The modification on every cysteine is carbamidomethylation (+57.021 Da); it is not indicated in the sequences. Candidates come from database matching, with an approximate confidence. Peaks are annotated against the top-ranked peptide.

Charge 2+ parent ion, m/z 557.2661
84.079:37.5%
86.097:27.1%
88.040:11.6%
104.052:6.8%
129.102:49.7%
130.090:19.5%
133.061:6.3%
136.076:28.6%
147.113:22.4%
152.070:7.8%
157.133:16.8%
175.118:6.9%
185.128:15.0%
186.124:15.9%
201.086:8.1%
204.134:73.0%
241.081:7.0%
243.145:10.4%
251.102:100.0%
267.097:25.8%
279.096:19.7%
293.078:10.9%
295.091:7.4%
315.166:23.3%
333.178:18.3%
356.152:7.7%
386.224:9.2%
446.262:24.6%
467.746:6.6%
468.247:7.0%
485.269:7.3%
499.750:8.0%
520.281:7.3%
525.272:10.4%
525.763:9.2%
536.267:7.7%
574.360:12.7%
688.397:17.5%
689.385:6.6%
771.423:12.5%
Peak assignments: 86.097: imm. L/I, 88.040: a(1), 104.052: imm. M, 129.102: y(1)-18, 136.076: imm. Y, 147.113: y(1), 186.124: y(2)-18, 204.134: y(2), 243.145: internal NK, 251.102: a(2), 279.096: b(2), 315.166: y(3)-18, 333.178: y(3), 446.262: y(4), 485.269: internal NKLE, 499.750: y(8)^2, 574.360: y(5), 688.397: y(6)
Candidate sequences:
1) DYM(ox)NKLEGK 99%
Chemical formula: C47H76N12O17S; Explained intensity: 65%; Backbone bonds with an ion: 8 of 8; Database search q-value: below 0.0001; Observed mass: 1112.518 Da; Order not shown by the fragments: none

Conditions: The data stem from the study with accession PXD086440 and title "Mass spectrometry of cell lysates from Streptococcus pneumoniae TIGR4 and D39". The study covers Streptococcus pneumoniae TIGR4 and Streptococcus pneumoniae D39. Sample conditions: strain: TIGR4; genotype: wild type; material: cell lysate; extract: size-exclusion fractions 4-5, >10 kDa, SDS-PAGE band. Protein digestion was performed with trypsin. The peptides were measured on Q Exactive HF.